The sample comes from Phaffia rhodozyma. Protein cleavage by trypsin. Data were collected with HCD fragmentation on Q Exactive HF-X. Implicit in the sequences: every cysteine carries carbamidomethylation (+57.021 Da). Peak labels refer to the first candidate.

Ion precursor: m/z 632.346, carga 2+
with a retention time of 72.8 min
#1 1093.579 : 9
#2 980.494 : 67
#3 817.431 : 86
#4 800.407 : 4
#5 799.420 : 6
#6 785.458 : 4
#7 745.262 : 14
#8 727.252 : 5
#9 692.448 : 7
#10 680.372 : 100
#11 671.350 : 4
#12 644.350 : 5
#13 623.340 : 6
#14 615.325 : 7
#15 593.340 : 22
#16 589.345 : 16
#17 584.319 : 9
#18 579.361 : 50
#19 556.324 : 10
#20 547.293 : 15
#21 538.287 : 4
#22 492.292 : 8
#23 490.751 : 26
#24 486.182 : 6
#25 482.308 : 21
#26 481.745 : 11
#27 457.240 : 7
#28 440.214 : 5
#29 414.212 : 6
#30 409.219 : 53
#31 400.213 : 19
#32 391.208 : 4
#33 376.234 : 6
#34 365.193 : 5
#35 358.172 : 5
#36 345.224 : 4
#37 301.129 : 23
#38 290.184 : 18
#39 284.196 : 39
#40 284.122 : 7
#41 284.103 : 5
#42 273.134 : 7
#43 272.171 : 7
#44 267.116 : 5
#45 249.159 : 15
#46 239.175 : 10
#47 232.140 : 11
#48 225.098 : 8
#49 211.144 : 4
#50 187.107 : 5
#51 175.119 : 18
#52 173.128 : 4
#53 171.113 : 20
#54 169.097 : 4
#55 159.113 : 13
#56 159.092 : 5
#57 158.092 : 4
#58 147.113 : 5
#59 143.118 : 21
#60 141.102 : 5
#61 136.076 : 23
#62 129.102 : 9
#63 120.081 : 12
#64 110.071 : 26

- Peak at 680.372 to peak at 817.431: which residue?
  The residue mass of histidine (H) is 137.059, which matches the gap of 137.059.

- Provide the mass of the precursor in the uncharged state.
  1262.677 Da, i.e. (m/z − 1.00728) × 2.

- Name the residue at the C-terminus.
  Arginine [R].

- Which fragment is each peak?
  110.07,imm(H)
120.08,imm(F)
136.08,imm(Y)
143.12,a2
158.09,y1-NH3
171.11,b2
175.12,y1
225.10,internal HS
232.14,y2
273.13,internal YH-CO
284.20,b3
301.13,internal YH
345.22,y3
400.21,y7-H2O++
409.22,y7++
414.21,internal IYH
481.75,y8-H2O++
490.75,y8++
492.29,y4
538.29,y9-H2O++
547.29,y9++
556.32,a5
584.32,b5
593.34,y5
623.34,p-H2O++
671.35,b6
680.37,y6
799.42,y7-H2O
800.41,y7-NH3
817.43,y7
980.49,y8
1093.58,y9

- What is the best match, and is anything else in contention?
  GLIYHSTFIGR, very high, 99%

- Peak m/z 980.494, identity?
  That's y8 at m/z 980.494, in other words the last 8 residues (YHSTFIGR), charge 1+.